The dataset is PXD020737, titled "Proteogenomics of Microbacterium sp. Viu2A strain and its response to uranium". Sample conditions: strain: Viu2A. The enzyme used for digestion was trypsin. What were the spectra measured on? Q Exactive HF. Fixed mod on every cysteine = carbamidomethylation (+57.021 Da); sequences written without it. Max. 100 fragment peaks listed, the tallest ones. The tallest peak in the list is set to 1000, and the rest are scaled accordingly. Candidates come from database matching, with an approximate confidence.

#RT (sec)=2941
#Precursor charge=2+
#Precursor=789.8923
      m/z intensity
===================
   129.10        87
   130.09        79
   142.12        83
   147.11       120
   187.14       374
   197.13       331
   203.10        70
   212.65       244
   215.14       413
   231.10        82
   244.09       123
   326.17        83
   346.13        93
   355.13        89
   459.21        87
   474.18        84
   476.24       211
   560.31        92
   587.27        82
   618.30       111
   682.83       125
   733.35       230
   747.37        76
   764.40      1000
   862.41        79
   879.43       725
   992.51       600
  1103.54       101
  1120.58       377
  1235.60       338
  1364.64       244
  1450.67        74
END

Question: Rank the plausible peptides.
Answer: LTEDQLDGFRQEK
Estimated probability: 0.99

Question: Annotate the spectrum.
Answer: 129.10 is y1-H2O | 130.09 is y1-NH3 | 147.11 is y1 | 187.14 is a2 | 197.13 is b2-H2O | 203.10 is internal TE-CO | 215.14 is b2 | 231.10 is internal TE | 244.09 is internal DQ | 326.17 is b3-H2O | 346.13 is internal TED | 459.21 is b4 | 474.18 is internal TEDQ | 560.31 is y4 | 587.27 is b5 | 618.30 is y10(2+) | 682.83 is y11(2+) | 733.35 is y12(2+) | 747.37 is y6-NH3 | 764.40 is y6 | 862.41 is y7-NH3 | 879.43 is y7 | 992.51 is y8 | 1103.54 is y9-NH3 | 1120.58 is y9 | 1235.60 is y10 | 1364.64 is y11

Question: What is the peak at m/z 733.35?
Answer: That peak, m/z 733.35, is y12(2+): the last 12 residues (TEDQLDGFRQEK), charge 2+.

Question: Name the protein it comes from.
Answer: Pyruvate dehydrogenase (Acetyl-transferring), homodimeric type (aceE, A0ACD4BAR4, Microbacterium maritypicum), residues 164 to 176 (shared; other genes: 1).